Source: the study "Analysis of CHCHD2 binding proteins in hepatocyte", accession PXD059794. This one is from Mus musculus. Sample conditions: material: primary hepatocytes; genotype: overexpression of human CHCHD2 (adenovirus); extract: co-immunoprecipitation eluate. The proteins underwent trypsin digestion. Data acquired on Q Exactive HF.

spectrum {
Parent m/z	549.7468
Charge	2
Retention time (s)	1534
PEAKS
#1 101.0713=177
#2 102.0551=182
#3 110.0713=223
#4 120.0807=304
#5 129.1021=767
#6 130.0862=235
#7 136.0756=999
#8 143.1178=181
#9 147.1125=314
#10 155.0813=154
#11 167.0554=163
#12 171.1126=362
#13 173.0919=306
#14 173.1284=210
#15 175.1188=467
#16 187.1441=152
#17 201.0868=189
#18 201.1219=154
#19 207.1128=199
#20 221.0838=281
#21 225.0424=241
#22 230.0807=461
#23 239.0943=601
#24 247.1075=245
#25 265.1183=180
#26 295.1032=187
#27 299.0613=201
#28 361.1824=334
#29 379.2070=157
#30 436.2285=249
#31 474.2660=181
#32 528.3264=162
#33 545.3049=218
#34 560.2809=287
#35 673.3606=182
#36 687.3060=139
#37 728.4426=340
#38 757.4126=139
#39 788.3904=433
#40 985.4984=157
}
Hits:
1) YM[Oxidation]DLAENAR | 99%
Modifications: oxidation on M2
Elemental formula: C45H71N13O17S
Monoisotopic mass: 1097.4812 Da
Precursor mass error: -1.9 ppm
Bond coverage: 4 of 8
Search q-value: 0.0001
Taxon: Mus musculus
Observed mass: 1097.479 Da
Order taken from the database: Y1-M2, A5-A8
Ion assignments:
102.0551: imm E
136.0756: imm Y
175.1188: y1
247.1075: b2-CH4SO
560.2809: y5
673.3606: y6
788.3904: y7